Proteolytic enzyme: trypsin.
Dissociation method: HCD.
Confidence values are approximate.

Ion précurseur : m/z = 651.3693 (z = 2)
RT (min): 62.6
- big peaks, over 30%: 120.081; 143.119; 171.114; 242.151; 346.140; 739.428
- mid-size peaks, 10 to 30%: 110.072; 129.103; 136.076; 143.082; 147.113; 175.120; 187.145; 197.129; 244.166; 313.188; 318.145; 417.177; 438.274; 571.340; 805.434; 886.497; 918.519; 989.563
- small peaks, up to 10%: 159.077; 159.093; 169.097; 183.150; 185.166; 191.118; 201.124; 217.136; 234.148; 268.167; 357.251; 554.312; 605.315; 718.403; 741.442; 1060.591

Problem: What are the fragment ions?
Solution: 129.103 y1-H2O, 143.119 a2, 147.113 y1, 171.114 b2, 234.148 y2, 242.151 b3, 313.188 b4, 605.315 y5, 718.403 y6, 805.434 y7, 918.519 y8, 989.563 y9, 1060.591 y10

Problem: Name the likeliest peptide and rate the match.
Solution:
1. GLAAALSLLEESK (confidence 99%)

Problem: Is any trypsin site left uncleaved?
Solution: The peptide contains none.

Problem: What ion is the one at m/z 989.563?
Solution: The signal at m/z 989.563 is annotated y9: the last 9 residues (ALSLLEESK), charge 1+.